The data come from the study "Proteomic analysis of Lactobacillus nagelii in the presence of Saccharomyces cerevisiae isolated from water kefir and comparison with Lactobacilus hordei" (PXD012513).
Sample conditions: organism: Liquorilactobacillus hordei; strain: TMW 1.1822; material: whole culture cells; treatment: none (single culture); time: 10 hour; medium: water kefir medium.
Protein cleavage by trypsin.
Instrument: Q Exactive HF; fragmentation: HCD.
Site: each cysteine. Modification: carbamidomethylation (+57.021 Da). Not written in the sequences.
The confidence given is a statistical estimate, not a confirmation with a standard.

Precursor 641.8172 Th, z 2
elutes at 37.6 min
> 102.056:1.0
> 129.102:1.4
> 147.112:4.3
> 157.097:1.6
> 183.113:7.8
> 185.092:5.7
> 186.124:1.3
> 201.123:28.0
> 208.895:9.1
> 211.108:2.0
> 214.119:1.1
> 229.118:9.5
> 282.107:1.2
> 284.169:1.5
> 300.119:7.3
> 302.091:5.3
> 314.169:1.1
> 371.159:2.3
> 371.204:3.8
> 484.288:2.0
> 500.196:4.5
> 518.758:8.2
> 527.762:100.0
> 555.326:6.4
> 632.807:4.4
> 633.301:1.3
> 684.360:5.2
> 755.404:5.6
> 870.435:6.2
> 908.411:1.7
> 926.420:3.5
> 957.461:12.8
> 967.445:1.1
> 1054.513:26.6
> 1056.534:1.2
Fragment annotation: 147.112 -> y(1); 284.169 -> y(2); 371.204 -> y(3); 484.288 -> y(4); 555.326 -> y(5); 684.360 -> y(6); 755.404 -> y(7); 870.435 -> y(8); 957.461 -> y(9); 1054.513 -> y(10); 527.762 -> y(10)++; 229.118 -> b(2); 129.102 -> y(1)-H2O; 518.758 -> y(10)-H2O++; 211.108 -> b(2)-H2O; 102.056 -> a(1); 201.123 -> a(2); 632.807 -> parent-H2O++; 633.301 -> parent-NH3++; 157.097 -> internal PS-CO; 185.092 -> internal PS; 282.107 -> internal PSD-H2O; 300.119 -> internal PSD; 314.169 -> internal EAL; 500.196 -> internal PSDAE
Rank 1: EVPSDAEALSHK - firm, 99%
Chemical formula: C54H87N15O21; Calculated mass: 1281.6201 Da; Error: -0.2 ppm; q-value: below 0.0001; Order not shown by the fragments: E1-V2